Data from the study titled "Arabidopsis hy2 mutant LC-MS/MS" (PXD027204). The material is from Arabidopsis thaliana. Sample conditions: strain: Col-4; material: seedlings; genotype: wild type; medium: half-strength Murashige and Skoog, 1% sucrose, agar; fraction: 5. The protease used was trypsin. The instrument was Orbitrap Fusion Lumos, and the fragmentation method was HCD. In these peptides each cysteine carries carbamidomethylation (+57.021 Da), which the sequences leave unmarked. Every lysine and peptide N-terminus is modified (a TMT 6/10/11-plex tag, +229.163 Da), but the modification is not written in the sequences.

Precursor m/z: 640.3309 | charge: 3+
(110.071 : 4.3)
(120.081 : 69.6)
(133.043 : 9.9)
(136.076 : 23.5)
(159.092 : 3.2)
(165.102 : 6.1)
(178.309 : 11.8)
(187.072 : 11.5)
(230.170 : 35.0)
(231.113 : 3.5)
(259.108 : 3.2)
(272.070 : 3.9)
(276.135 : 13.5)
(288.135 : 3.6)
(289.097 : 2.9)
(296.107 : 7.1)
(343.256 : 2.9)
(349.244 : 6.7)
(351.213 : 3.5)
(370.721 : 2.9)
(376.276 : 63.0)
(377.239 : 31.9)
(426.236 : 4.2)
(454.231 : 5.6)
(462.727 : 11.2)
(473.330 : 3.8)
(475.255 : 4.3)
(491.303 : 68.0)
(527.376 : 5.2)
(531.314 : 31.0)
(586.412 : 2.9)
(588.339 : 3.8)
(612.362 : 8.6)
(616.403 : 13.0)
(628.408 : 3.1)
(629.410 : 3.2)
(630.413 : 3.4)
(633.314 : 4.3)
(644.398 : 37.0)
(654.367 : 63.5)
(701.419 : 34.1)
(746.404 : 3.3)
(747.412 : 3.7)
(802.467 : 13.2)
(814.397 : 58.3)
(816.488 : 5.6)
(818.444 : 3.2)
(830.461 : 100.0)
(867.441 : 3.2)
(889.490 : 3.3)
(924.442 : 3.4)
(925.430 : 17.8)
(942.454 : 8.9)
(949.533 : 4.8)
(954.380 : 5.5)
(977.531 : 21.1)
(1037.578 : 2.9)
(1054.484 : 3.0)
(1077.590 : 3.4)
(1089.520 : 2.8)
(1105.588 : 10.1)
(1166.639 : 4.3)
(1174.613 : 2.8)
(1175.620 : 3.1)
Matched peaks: 376.28: y1; 491.30: y2; 654.37: y3; 814.40: y4; 942.45: y5; 1089.52: y6; 377.24: b1; 531.31: b3; 644.40: b4; 701.42: b5; 830.46: b6; 977.53: b7; 1105.59: b8; 924.44: y5-H2O; 925.43: y5-NH3; 462.73: y5-H2O 2+; 349.24: a1; 616.40: a4; 802.47: a6; 949.53: a7; 1077.59: a8; 187.07: internal-GE; 276.14: internal-FQ; 289.10: internal-QC; 454.23: internal-PGIGE; 120.08: imm(F); 133.04: imm(C(cam)); 136.08: imm(Y); 230.17: cleaved tag
Best hit: FPGIGEFQCYDK, probability 99%
Backbone bonds with an ion: 10 of 11 | Stretches of unproven order: P2-G3